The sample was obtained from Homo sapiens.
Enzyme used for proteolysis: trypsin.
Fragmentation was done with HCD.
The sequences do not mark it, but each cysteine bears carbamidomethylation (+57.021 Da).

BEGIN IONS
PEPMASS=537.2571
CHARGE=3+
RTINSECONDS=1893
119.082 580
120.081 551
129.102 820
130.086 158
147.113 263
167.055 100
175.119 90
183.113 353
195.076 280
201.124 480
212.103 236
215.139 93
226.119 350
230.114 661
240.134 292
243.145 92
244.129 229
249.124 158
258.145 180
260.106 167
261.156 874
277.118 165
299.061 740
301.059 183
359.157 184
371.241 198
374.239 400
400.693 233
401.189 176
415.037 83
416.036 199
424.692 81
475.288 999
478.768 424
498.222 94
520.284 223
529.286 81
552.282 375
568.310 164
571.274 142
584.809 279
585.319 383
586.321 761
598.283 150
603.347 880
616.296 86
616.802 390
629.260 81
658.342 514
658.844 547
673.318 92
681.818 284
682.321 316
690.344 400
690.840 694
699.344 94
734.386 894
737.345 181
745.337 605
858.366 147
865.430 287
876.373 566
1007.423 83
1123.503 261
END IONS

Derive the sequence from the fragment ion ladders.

Precursor m/z = 537.2571, charge = 3+, neutral mass = 1608.749 Da.

y ladder (C-terminus first), start = water + proton (19.018):
y1 147.113: +128.095 = K
y2 261.156: +114.043 = N
y3 374.239: +113.083 = L/I
y4 475.288: +101.049 = T
y5 603.347: +128.059 = Q
y6 734.386: +131.039 = M
y7 865.430: +131.044 = M
y9 1123.503: +258.073 = a gap consistent with E + E
MH+ - last y ion: 486.25 = a gap, not read here

With a proton (1.007) as the starting point, the b ladder from the N-terminus reads:
b2 230.114: +229.107 = a gap that could be Q + T
b3 359.157: +129.043 = E
b5 616.296: +257.139 = a gap that could be E + K, or R + T
b6 745.337: +129.041 = E
b7 876.373: +131.036 = M
b8 1007.423: +131.050 = M

Given the precursor mass, the b ion at 359.157 and the y ion at 1123.503 break bonds that are 128.10 apart: K
Given the precursor mass, the b ion at 616.296 and the y ion at 1123.503 break bonds that are 129.03 apart: E

The steps fix [229.107]EKEEMMQTLNK, where a mass stands for residues that they leave open. Read L as L or I.

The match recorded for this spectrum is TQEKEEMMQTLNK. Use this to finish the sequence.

229.107 = TQ (calculated 229.106)
Peptide mass: 1608.749 Da (calculated).

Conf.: 0.99
Labelled peaks:
mz,ion
147.113,y1
261.156,y2
374.239,y3
475.288,y4
603.347,y5
734.386,y6
865.430,y7
1123.503,y9
230.114,b2
359.157,b3
244.129,b4 2+
616.296,b5
745.337,b6
876.373,b7
1007.423,b8
129.102,y1-H2O
130.086,y1-NH3
243.145,y2-H2O
586.321,y5-NH3
681.818,y11-H2O 2+
682.321,y11-NH3 2+
212.103,b2-H2O
598.283,b5-H2O
858.366,b7-H2O
215.139,int(TL)
240.134,int(EK-H2O)
258.145,int(EK)
260.106,int(MQ)